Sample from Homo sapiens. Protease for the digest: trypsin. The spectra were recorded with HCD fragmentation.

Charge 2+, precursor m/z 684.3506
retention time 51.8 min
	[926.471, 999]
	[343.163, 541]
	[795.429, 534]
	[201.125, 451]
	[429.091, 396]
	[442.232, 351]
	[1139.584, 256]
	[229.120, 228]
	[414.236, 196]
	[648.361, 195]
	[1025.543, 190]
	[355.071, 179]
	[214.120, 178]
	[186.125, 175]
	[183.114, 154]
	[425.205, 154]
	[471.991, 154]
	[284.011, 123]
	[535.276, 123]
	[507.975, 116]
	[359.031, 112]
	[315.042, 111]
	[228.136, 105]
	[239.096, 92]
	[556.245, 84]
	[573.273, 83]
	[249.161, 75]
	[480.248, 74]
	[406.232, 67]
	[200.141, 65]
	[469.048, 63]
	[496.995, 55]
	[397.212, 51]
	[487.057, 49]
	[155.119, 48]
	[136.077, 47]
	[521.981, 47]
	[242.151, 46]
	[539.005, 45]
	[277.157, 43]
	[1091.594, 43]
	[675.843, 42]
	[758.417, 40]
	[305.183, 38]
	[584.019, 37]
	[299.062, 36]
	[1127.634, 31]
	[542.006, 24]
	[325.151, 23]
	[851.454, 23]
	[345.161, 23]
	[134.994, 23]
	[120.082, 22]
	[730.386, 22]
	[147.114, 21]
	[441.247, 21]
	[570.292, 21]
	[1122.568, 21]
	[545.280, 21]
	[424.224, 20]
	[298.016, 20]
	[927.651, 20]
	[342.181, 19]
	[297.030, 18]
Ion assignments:
147.114 y1
305.183 y3
406.232 y4
535.276 y5
648.361 y6
795.429 y7
926.471 y8
1025.543 y9
1139.584 y10
570.292 y10++
229.120 b2
343.163 b3
442.232 b4
573.273 b5
200.141 y2-H2O
325.151 b3-H2O
424.224 b4-H2O
425.205 b4-NH3
556.245 b5-NH3
201.125 a2
414.236 a4
545.280 a5
675.843 precursor-NH3++
186.125 NV-CO internal
214.120 NV internal
228.136 LN internal
345.161 NVM internal
120.082 imm. F
Putative IDs:
1. N(deam)LNVMFIETSAK, confident, 99%
Modified residues: deamidation on N1
Molecular formula: C60H98N14O20S
Calculated monoisotopic mass: 1366.6803 Da
Share of listed intensity explained: 68%
Cleavages seen: 9 of 11
Source protein: Ras-related protein Rab-41 (RAB41, Q5JT25)
Protein positions: 165-176
Taxon: Homo sapiens
Observed mass: 1366.687 Da